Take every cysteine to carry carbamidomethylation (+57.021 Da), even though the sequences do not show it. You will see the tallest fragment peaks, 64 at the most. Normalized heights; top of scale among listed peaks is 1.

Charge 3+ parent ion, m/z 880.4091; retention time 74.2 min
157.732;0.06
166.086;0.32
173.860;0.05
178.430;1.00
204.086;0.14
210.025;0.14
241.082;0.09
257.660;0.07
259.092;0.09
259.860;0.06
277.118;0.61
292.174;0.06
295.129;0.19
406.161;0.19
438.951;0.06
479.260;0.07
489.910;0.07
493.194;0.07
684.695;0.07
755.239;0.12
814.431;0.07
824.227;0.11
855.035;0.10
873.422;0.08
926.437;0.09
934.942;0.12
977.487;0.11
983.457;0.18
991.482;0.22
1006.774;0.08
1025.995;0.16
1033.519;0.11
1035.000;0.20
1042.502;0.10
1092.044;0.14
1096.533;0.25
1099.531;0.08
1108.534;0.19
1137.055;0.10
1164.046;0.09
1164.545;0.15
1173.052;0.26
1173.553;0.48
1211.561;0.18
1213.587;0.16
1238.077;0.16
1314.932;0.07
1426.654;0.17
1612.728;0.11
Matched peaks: 166.09 y1 +F, 295.13 y2 +E, 1213.59 y10, 479.26 b4, 983.46 b8, 1096.53 b9 +L, 1211.56 b10 +D, 1426.65 b12 +TN, 1612.73 b14 +AD, 934.94 b16++ +KQ, 991.48 b17++ +L, 1035.00 b18++ +S, 1108.53 b19++ +F, 1173.05 b20++ +E, 277.12 y2-H2O, 406.16 y3-H2O, 926.44 b16-NH3++, 1026.00 b18-H2O++, 1099.53 b19-H2O++, 1164.05 b20-H2O++, 1164.55 b20-NH3++, 241.08 internal EE-H2O, 259.09 internal EE, 493.19 internal SFEE, 1173.55 b20++ M+1
Interpretation: VIEHIM[Oxidation]EDLDTNADKQLSFEEF, probability 99%
Mods: oxidation on M6 | Molecular formula: C115H175N27O42S | Calculated mass: 2638.2109 Da | Cleavages seen: 12 of 21 | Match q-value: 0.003 | Organism: Homo sapiens | Observed mass: 2638.205 Da | Specificity: one end was not made by the enzyme

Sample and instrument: Organism: Homo sapiens. Sample conditions: material: synovial fluid, immunoprecipitated; clinical group: rheumatoid arthritis. Protein digestion was performed with trypsin. Spectra from Orbitrap Fusion Lumos, fragmentation method HCD.